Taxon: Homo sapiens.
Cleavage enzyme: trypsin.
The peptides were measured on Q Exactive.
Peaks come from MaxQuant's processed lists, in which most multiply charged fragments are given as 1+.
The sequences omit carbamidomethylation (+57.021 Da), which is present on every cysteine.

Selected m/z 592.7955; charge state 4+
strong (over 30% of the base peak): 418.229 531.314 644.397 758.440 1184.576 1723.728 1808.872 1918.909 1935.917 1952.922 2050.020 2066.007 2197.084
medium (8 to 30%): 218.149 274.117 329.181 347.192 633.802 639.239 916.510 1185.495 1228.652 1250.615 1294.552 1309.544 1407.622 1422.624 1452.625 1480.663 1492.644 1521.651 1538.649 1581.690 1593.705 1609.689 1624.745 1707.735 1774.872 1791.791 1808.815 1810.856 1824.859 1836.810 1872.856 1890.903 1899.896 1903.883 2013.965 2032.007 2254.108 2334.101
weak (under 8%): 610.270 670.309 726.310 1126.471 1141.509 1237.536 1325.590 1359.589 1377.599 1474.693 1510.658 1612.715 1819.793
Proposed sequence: NGFIQSLKDDPSQSANLLAEAK with a sodium ion in place of a proton (+21.982 Da); the site is not settled [very likely]
Source protein: Immunoglobulin G-binding protein A (spa, P38507)
Measured neutral mass: 2367.153 Da
Fragment assignments: {"y4": 418.229, "y19": 2050.020, "y5": 531.314, "y20": 2197.084, "y6": 644.397, "y7": 758.440, "y17": 1808.872, "y19-H2O": 2032.007, "y14": 1480.663, "y21": 2254.108, "y3-H2O": 329.181, "b16-NH3": 1707.735, "y3": 347.192, "b15-NH3": 1593.705, "y2": 218.149, "y12": 1228.652, "y9": 916.510}